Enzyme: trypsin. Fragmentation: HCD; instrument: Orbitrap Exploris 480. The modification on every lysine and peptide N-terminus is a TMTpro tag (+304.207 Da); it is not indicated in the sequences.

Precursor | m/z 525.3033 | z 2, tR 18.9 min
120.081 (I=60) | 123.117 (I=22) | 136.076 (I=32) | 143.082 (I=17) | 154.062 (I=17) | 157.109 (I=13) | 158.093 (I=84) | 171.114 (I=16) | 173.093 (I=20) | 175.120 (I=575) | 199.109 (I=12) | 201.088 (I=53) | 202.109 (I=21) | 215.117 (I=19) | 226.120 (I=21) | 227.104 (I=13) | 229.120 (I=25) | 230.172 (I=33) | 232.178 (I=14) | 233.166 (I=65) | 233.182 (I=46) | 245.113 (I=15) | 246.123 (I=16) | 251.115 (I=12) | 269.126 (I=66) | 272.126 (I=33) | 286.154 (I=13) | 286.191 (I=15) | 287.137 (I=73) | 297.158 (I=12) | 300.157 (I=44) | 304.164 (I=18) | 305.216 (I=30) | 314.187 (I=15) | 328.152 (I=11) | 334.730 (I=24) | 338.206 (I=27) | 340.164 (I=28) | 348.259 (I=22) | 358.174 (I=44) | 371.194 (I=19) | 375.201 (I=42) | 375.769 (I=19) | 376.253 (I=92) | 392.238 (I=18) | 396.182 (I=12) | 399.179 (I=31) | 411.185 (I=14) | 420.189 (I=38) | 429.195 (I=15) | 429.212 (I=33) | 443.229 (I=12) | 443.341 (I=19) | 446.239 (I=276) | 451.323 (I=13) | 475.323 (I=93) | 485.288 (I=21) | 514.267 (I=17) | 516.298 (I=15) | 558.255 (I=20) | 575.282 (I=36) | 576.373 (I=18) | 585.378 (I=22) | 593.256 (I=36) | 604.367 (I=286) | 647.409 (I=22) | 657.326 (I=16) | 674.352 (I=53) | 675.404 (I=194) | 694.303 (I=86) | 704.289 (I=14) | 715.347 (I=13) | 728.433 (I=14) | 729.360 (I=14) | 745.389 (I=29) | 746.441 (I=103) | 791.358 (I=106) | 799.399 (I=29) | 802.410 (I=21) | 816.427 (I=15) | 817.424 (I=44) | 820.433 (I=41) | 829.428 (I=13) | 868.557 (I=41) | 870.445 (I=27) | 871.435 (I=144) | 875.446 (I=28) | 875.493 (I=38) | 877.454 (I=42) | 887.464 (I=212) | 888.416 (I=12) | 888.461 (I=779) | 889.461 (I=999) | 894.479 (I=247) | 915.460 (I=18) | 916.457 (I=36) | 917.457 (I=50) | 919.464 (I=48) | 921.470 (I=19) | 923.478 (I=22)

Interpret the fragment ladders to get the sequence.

The precursor's neutral mass is 1048.592 Da, given m/z 525.3033 and charge 2+.

y series (read from the C-terminus; start 19.018, water plus a proton):
y1 175.120: +156.102 = R
y2 304.164: +129.044 = E
y3 375.201: +71.037 = A
y4 446.239: +71.038 = A
y5 575.282: +129.043 = E
y6 674.352: +99.070 = V
Gap from the last y ion to MH+: 375.25 = A with the terminal +304.21

b ions read from the N-terminal end; the starting point is a proton (1.007):
b1 376.253: +375.246 = A with the terminal +304.21
b2 475.323: +99.070 = V
b3 604.367: +129.044 = E
b4 675.404: +71.037 = A
b5 746.441: +71.037 = A
b6 875.493: +129.052 = E
Subtracting water and the last b ion from MH+: 156.10 = R

Match: AVEAAER, calculated mass 1048.584 Da.

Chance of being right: 99%
Explained peaks: y1-H2O at 157.109; y1-NH3 at 158.093; y1 at 175.120; int. EAA at 272.126; y2-H2O at 286.154; y2-NH3 at 287.137; int. VEA at 300.157; y2 at 304.164; intact tag at 305.216; a1 at 348.259; y3-NH3 at 358.174; int. VEAA at 371.194; y3 at 375.201; b1 at 376.253; y4-NH3 at 429.212; y4 at 446.239; b2 at 475.323; parent-H2O 2+ at 516.298; y5-NH3 at 558.255; y5 at 575.282; a3 at 576.373; b3 at 604.367; a4 at 647.409; y6-NH3 at 657.326; y6 at 674.352; b4 at 675.404; b5-H2O at 728.433; b5 at 746.441; b6 at 875.493